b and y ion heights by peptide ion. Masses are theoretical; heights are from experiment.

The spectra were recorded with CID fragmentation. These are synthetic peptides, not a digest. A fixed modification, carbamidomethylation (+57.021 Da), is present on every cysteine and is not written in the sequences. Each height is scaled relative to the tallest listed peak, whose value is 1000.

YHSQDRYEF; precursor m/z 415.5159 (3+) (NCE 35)
```
mz=166.086 | abundance=198 | label=y1+
mz=258.614 | abundance=10 | label=b4++
mz=295.129 | abundance=6 | label=y2+
mz=301.130 | abundance=10 | label=b2+
mz=307.650 | abundance=3 | label=y4++
mz=316.127 | abundance=13 | label=b5++
mz=365.164 | abundance=2 | label=y5++
mz=388.162 | abundance=15 | label=b3+
mz=394.178 | abundance=189 | label=b6++
mz=429.193 | abundance=1 | label=y6++
mz=458.192 | abundance=17 | label=y3+
mz=472.709 | abundance=5 | label=y7++
mz=475.709 | abundance=54 | label=b7++
mz=516.220 | abundance=5 | label=b4+
mz=540.231 | abundance=1000 | label=b8++
mz=614.293 | abundance=7 | label=y4+
mz=631.247 | abundance=3 | label=b5+
mz=729.320 | abundance=4 | label=y5+
mz=787.348 | abundance=1 | label=b6+
```

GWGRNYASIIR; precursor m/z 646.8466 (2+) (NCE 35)
```
mz=244.108 | abundance=156 | label=b2+
mz=280.182 | abundance=7 | label=y5++
mz=286.140 | abundance=10 | label=b5++
mz=288.203 | abundance=120 | label=y2+
mz=301.130 | abundance=35 | label=b3+
mz=361.713 | abundance=5 | label=y6++
mz=367.672 | abundance=4 | label=b6++
mz=401.287 | abundance=139 | label=y3+
mz=403.191 | abundance=13 | label=b7++
mz=418.735 | abundance=13 | label=y7++
mz=446.707 | abundance=37 | label=b8++
mz=457.231 | abundance=253 | label=b4+
mz=488.319 | abundance=382 | label=y4+
mz=496.785 | abundance=67 | label=y8++
mz=503.249 | abundance=49 | label=b9++
mz=525.296 | abundance=117 | label=y9++
mz=559.356 | abundance=514 | label=y5+
mz=571.274 | abundance=139 | label=b5+
mz=618.336 | abundance=253 | label=y10++
mz=722.420 | abundance=458 | label=y6+
mz=734.337 | abundance=97 | label=b6+
mz=805.374 | abundance=224 | label=b7+
mz=836.462 | abundance=879 | label=y7+
mz=892.406 | abundance=306 | label=b8+
mz=992.564 | abundance=7 | label=y8+
mz=1005.490 | abundance=792 | label=b9+
mz=1049.585 | abundance=15 | label=y9+
mz=1118.574 | abundance=1000 | label=b10+
```

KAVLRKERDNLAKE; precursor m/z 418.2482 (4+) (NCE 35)
```
mz=148.060 | abundance=39 | label=y1+
mz=150.108 | abundance=1 | label=b3++
mz=200.139 | abundance=4 | label=b2+
mz=230.642 | abundance=1 | label=y4++
mz=276.155 | abundance=18 | label=y2+
mz=282.487 | abundance=4 | label=y7+++
mz=299.208 | abundance=2 | label=b3+
mz=325.502 | abundance=1 | label=y8+++
mz=327.882 | abundance=9 | label=b8+++
mz=345.177 | abundance=2 | label=y6++
mz=347.193 | abundance=7 | label=y3+
mz=366.224 | abundance=13 | label=b9+++
mz=368.200 | abundance=5 | label=y9+++
mz=412.292 | abundance=38 | label=b4+
mz=413.269 | abundance=12 | label=b7++
mz=420.234 | abundance=1 | label=y10+++
mz=423.227 | abundance=4 | label=y7++
mz=441.933 | abundance=7 | label=b11+++
mz=457.928 | abundance=27 | label=y11+++
mz=460.277 | abundance=69 | label=y4+
mz=465.612 | abundance=54 | label=b12+++
mz=487.749 | abundance=5 | label=y8++
mz=490.951 | abundance=216 | label=y12+++
mz=491.319 | abundance=216 | label=b8++
mz=514.630 | abundance=1000 | label=y13+++
mz=548.833 | abundance=6 | label=b9++
mz=551.796 | abundance=13 | label=y9++
mz=568.393 | abundance=2 | label=b5+
mz=574.320 | abundance=14 | label=y5+
mz=605.854 | abundance=2 | label=b10++
mz=662.396 | abundance=26 | label=b11++
mz=686.389 | abundance=1 | label=y11++
mz=689.346 | abundance=89 | label=y6+
mz=696.488 | abundance=1 | label=b6+
mz=697.915 | abundance=117 | label=b12++
mz=735.923 | abundance=1 | label=y12++
mz=825.531 | abundance=1 | label=b7+
mz=845.448 | abundance=1 | label=y7+
```

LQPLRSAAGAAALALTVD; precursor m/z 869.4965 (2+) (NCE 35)
```
mz=242.150 | abundance=1 | label=b2+
mz=334.161 | abundance=50 | label=y3+
mz=339.203 | abundance=40 | label=b3+
mz=447.245 | abundance=122 | label=y4+
mz=452.287 | abundance=49 | label=b4+
mz=483.280 | abundance=20 | label=b10++
mz=518.282 | abundance=174 | label=y5+
mz=554.317 | abundance=160 | label=b12++
mz=608.388 | abundance=139 | label=b5+
mz=610.859 | abundance=319 | label=b13++
mz=631.366 | abundance=159 | label=y6+
mz=643.857 | abundance=12 | label=y14++
mz=646.378 | abundance=656 | label=b14++
mz=695.420 | abundance=119 | label=b6+
mz=700.399 | abundance=30 | label=y15++
mz=702.403 | abundance=500 | label=y7+
mz=702.920 | abundance=642 | label=b15++
mz=748.925 | abundance=1000 | label=y16++
mz=753.444 | abundance=974 | label=b16++
mz=766.457 | abundance=246 | label=b7+
mz=773.440 | abundance=196 | label=y8+
mz=802.978 | abundance=471 | label=b17++
mz=837.494 | abundance=566 | label=b8+
mz=844.477 | abundance=75 | label=y9+
mz=894.516 | abundance=99 | label=b9+
mz=901.499 | abundance=79 | label=y10+
mz=965.553 | abundance=491 | label=b10+
mz=972.536 | abundance=68 | label=y11+
mz=1036.590 | abundance=491 | label=b11+
mz=1043.573 | abundance=42 | label=y12+
mz=1107.627 | abundance=338 | label=b12+
mz=1130.605 | abundance=27 | label=y13+
mz=1220.711 | abundance=761 | label=b13+
mz=1286.706 | abundance=46 | label=y14+
mz=1291.748 | abundance=479 | label=b14+
mz=1399.790 | abundance=13 | label=y15+
mz=1404.832 | abundance=272 | label=b15+
mz=1496.843 | abundance=238 | label=y16+
mz=1505.880 | abundance=24 | label=b16+
```

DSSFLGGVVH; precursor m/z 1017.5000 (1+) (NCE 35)
```
mz=290.098 | abundance=3 | label=b3+
mz=354.214 | abundance=35 | label=y3+
mz=411.235 | abundance=95 | label=y4+
mz=437.167 | abundance=23 | label=b4+
mz=468.257 | abundance=281 | label=y5+
mz=550.251 | abundance=81 | label=b5+
mz=581.341 | abundance=201 | label=y6+
mz=607.272 | abundance=38 | label=b6+
mz=664.294 | abundance=185 | label=b7+
mz=728.409 | abundance=194 | label=y7+
mz=763.362 | abundance=728 | label=b8+
mz=815.441 | abundance=176 | label=y8+
mz=862.430 | abundance=523 | label=b9+
mz=902.473 | abundance=1000 | label=y9+
```

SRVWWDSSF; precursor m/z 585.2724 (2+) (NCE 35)
```
mz=166.086 | abundance=119 | label=y1+
mz=244.140 | abundance=154 | label=b2+
mz=253.118 | abundance=389 | label=y2+
mz=265.148 | abundance=25 | label=b4++
mz=340.150 | abundance=189 | label=y3+
mz=343.209 | abundance=177 | label=b3+
mz=358.187 | abundance=21 | label=b5++
mz=415.701 | abundance=53 | label=b6++
mz=455.177 | abundance=371 | label=y4+
mz=459.217 | abundance=94 | label=b7++
mz=502.733 | abundance=922 | label=b8++
mz=529.288 | abundance=932 | label=b4+
mz=641.257 | abundance=566 | label=y5+
mz=715.367 | abundance=866 | label=b5+
mz=827.336 | abundance=166 | label=y6+
mz=830.394 | abundance=576 | label=b6+
mz=917.426 | abundance=582 | label=b7+
mz=926.404 | abundance=167 | label=y7+
mz=1004.458 | abundance=1000 | label=b8+
```

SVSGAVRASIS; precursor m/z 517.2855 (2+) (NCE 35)
```
mz=187.108 | abundance=89 | label=b2+
mz=219.134 | abundance=64 | label=y2+
mz=267.156 | abundance=2 | label=y5++
mz=274.140 | abundance=30 | label=b3+
mz=306.166 | abundance=15 | label=y3+
mz=329.188 | abundance=6 | label=b7++
mz=331.161 | abundance=12 | label=b4+
mz=352.208 | abundance=4 | label=y7++
mz=364.706 | abundance=8 | label=b8++
mz=377.203 | abundance=53 | label=y4+
mz=402.198 | abundance=61 | label=b5+
mz=408.222 | abundance=43 | label=b9++
mz=424.235 | abundance=307 | label=y9++
mz=464.764 | abundance=1000 | label=b10++
mz=501.267 | abundance=49 | label=b6+
mz=533.304 | abundance=138 | label=y5+
mz=632.373 | abundance=171 | label=y6+
mz=657.368 | abundance=105 | label=b7+
mz=703.410 | abundance=44 | label=y7+
mz=728.405 | abundance=57 | label=b8+
mz=760.431 | abundance=94 | label=y8+
mz=815.437 | abundance=131 | label=b9+
mz=847.463 | abundance=497 | label=y9+
mz=928.521 | abundance=37 | label=b10+
mz=946.532 | abundance=1 | label=y10+
```

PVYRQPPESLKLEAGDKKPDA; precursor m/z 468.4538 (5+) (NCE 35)
```
mz=197.128 | abundance=55 | label=b2+
mz=205.082 | abundance=8 | label=y2+
mz=225.122 | abundance=7 | label=y6+++
mz=244.129 | abundance=28 | label=y7+++
mz=258.650 | abundance=30 | label=b4++
mz=267.808 | abundance=9 | label=y8+++
mz=279.666 | abundance=102 | label=y5++
mz=302.135 | abundance=44 | label=y3+
mz=310.822 | abundance=8 | label=y9+++
mz=322.679 | abundance=85 | label=b5++
mz=337.179 | abundance=122 | label=y6++
mz=348.517 | abundance=33 | label=y10+++
mz=360.192 | abundance=14 | label=b3+
mz=365.690 | abundance=53 | label=y7++
mz=371.206 | abundance=64 | label=b6++
mz=391.215 | abundance=36 | label=y11+++
mz=401.209 | abundance=258 | label=y8++
mz=419.732 | abundance=49 | label=b7++
mz=428.910 | abundance=59 | label=y12+++
mz=430.230 | abundance=120 | label=y4+
mz=432.575 | abundance=65 | label=b11+++
mz=457.921 | abundance=381 | label=y13+++
mz=484.253 | abundance=119 | label=b8++
mz=513.284 | abundance=174 | label=b13+++
mz=516.293 | abundance=59 | label=b4+
mz=522.272 | abundance=156 | label=y10++
mz=533.286 | abundance=81 | label=y15+++
mz=536.963 | abundance=1000 | label=b14+++
mz=555.970 | abundance=110 | label=b15+++
mz=558.325 | abundance=124 | label=y5+
mz=565.637 | abundance=143 | label=y16+++
mz=584.311 | abundance=87 | label=b10++
mz=586.320 | abundance=221 | label=y11++
mz=594.312 | abundance=308 | label=b16+++
mz=608.323 | abundance=37 | label=y17+++
mz=637.011 | abundance=24 | label=b17+++
mz=642.862 | abundance=37 | label=y12++
mz=644.352 | abundance=86 | label=b5+
mz=648.359 | abundance=53 | label=b11++
mz=660.357 | abundance=17 | label=y18+++
mz=673.352 | abundance=37 | label=y6+
mz=686.378 | abundance=46 | label=y13++
mz=704.901 | abundance=17 | label=b12++
mz=712.060 | abundance=25 | label=b19+++
mz=730.373 | abundance=20 | label=y7+
mz=741.404 | abundance=18 | label=b6+
mz=750.402 | abundance=1 | label=b20+++
mz=750.899 | abundance=20 | label=y14++
mz=769.422 | abundance=16 | label=b13++
mz=799.425 | abundance=20 | label=y15++
mz=801.410 | abundance=14 | label=y8+
mz=804.941 | abundance=2 | label=b14++
mz=833.452 | abundance=6 | label=b15++
mz=838.457 | abundance=4 | label=b7+
mz=930.453 | abundance=4 | label=y9+
mz=967.500 | abundance=11 | label=b8+
mz=1043.537 | abundance=2 | label=y10+
mz=1054.532 | abundance=4 | label=b9+
mz=1067.586 | abundance=1 | label=b19++
mz=1071.563 | abundance=2 | label=y19++
mz=1167.616 | abundance=6 | label=b10+
```